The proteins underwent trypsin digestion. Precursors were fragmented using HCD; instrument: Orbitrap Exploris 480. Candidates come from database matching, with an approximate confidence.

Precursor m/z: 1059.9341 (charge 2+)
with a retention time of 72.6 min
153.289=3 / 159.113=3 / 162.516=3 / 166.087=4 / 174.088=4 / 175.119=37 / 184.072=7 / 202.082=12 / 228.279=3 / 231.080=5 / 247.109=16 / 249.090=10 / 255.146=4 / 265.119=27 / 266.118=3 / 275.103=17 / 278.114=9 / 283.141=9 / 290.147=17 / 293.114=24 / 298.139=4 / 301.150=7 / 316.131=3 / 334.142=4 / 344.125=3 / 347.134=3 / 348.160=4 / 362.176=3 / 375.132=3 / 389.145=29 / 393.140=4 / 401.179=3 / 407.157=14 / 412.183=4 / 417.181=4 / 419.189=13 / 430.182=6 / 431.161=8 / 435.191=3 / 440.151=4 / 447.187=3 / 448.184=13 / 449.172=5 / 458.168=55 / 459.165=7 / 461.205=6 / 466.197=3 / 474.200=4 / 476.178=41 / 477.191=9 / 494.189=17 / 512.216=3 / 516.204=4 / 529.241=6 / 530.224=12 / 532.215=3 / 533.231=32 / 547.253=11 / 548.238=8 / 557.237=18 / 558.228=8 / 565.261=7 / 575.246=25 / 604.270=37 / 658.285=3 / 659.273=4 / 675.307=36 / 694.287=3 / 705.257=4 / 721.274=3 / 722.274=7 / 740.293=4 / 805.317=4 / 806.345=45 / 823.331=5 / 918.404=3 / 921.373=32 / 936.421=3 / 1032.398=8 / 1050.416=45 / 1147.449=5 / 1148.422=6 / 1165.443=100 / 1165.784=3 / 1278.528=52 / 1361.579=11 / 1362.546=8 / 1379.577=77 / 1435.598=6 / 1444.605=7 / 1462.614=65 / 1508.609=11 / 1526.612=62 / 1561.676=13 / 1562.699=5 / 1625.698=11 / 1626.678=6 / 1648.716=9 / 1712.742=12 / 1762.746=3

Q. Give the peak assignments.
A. 175.12 is y1 +R; 290.15 is y2 +D; 419.19 is y3 +E; 533.23 is y4 +N; 604.27 is y5 +A; 675.31 is y6 +A; 806.35 is y7 +M; 921.37 is y8 +D; 1050.42 is y9 +E; 1165.44 is y10 +D; 1278.53 is y11 +L; 1379.58 is y12 +T; 1526.61 is y13 +M[+15.9949]; 293.11 is b2 +EY; 407.16 is b3 +N; 494.19 is b4 +S; 740.29 is b6 +VM[+15.9949]; 401.18 is y3-H2O; 516.20 is y4-NH3; 658.29 is y6-NH3; 1032.40 is y9-H2O; 1148.42 is y10-NH3; 1362.55 is y12-NH3; 1462.61 is y13-CH4SO; 1508.61 is y13-H2O; 1561.68 is y14-CH4SO; 1648.72 is y15-CH4SO; 1762.75 is y16-CH4SO; 275.10 is b2-H2O; 389.15 is b3-H2O; 476.18 is b4-H2O; 575.25 is b5-H2O; 823.33 is b7-H2O; 936.42 is b8-H2O; 265.12 is a2; 466.20 is a4; 174.09 is internal-NS-CO; 184.07 is internal-NS-H2O; 202.08 is internal-NS; 231.08 is internal-M[+15.9949]T-H2O; 247.11 is internal-VM[+15.9949]; 249.09 is internal-M[+15.9949]T; 278.11 is internal-YN; 283.14 is internal-NSV-H2O; 301.15 is internal-NSV; 316.13 is internal-SVM[+15.9949]-H2O; 334.14 is internal-SVM[+15.9949]; 348.16 is internal-VM[+15.9949]T; 362.18 is internal-M[+15.9949]TL; 435.19 is internal-SVM[+15.9949]T; 448.18 is internal-NSVM[+15.9949]

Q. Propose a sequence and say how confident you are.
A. EYNSVM[+15.9949]TLDEDMAANEDR [99%]

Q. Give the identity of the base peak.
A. At m/z 1165.443: y10, corresponding to the last 10 residues (DEDMAANEDR), charge 1+.